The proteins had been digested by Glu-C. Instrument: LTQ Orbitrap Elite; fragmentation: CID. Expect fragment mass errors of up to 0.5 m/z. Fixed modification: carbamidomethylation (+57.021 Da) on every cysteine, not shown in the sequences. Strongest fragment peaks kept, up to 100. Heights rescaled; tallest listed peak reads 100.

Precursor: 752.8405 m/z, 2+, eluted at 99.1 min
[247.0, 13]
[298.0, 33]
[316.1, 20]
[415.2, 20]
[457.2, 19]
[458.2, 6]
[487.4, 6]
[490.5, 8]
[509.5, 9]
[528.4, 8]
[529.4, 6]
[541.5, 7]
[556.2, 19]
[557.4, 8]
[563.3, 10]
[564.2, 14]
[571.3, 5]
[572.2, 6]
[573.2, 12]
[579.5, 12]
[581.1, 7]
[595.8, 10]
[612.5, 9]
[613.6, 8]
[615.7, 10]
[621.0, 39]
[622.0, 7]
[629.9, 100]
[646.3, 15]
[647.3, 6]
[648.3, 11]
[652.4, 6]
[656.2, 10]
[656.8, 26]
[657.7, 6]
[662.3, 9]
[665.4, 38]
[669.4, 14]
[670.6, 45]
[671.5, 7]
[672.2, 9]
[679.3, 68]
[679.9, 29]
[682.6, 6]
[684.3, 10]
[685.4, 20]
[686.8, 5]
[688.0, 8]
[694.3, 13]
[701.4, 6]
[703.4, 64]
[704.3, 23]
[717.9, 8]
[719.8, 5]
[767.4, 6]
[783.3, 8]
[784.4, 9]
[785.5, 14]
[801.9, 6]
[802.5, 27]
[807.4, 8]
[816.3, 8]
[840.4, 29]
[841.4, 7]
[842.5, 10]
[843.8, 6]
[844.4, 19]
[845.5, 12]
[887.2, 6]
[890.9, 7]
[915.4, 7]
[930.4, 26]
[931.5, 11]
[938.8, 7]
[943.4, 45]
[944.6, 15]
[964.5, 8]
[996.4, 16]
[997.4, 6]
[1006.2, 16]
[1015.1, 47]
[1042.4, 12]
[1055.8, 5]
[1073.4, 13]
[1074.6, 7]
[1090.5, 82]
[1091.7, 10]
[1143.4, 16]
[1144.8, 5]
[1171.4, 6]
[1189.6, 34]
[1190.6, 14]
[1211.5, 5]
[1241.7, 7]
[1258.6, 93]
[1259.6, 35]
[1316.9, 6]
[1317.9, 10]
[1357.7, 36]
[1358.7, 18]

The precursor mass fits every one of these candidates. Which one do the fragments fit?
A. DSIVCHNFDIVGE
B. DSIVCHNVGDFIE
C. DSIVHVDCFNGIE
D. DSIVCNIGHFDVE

Option D. Matched b and y ion counts: 9 for A, 8 for B, 9 for C and 19 for D.

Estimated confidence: 99%
Assigned peaks: 247.0: y2 | 316.1: b3 | 415.2: b4 | 629.9: b11++ | 646.3: y5 | 647.3: y5 M+1 | 672.2: b6-NH3 | 679.3: b12++ | 703.4: y6 | 704.3: y6 M+1 | 784.4: b7-H2O | 785.5: b7-NH3 | 802.5: b7 | 816.3: y7 | 842.5: b8-NH3 | 930.4: y8 | 931.5: y8 M+1 | 996.4: b9 | 997.4: b9 M+1 | 1090.5: y9 | 1091.7: y9 M+1 | 1143.4: b10 | 1189.6: y10 | 1190.6: y10 M+1 | 1258.6: b11 | 1259.6: b11 M+1 | 1357.7: b12 | 1358.7: b12 M+1